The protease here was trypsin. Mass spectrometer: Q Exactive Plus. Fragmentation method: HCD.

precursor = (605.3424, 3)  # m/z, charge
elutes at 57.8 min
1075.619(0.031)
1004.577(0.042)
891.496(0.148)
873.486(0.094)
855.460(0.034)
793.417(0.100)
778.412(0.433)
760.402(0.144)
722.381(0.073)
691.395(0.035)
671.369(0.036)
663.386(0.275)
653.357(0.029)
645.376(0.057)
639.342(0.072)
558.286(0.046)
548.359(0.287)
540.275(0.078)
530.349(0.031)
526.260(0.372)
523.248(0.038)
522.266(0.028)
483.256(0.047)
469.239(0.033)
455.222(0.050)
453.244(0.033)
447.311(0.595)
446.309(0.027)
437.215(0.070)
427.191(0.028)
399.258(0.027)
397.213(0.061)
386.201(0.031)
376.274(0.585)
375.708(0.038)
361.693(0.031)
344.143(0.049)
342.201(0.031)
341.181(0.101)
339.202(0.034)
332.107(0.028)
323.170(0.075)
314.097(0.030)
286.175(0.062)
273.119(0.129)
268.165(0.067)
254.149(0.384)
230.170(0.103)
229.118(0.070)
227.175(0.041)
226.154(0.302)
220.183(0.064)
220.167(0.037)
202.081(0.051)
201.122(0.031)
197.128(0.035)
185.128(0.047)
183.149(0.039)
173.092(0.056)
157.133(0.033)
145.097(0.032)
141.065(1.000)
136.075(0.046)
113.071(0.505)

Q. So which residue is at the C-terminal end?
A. That is lysine (K).

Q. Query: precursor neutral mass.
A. With 1.00728 as the proton mass, (m/z − 1.00728) × 3 = 1813.005 Da.

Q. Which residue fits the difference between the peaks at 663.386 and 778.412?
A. They sit 115.026 apart, and that matches aspartate (D) (residue mass 115.027).

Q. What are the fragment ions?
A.
y1 +K(tmt) 376.274
y2 +A 447.311
y3 +T 548.359
y4 +D 663.386
y5 +D 778.412
y6 +L 891.496
y7 +L 1004.577
y8 +A 1075.619
y10++ +LT 645.376
y3-H2O 530.349
y5-H2O 760.402
y6-H2O 873.486
int ALT-H2O 268.165
int SNA 273.119
int ALT 286.175
int DDT-H2O 314.097
int DDT 332.107
int LLD 342.201
int LDD 344.143
int ISNA 386.201
int LTAL 399.258
whole tag 230.170

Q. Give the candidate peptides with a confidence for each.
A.
1) (ac)-PISNALTALLDDTAK(tmt) (0.99)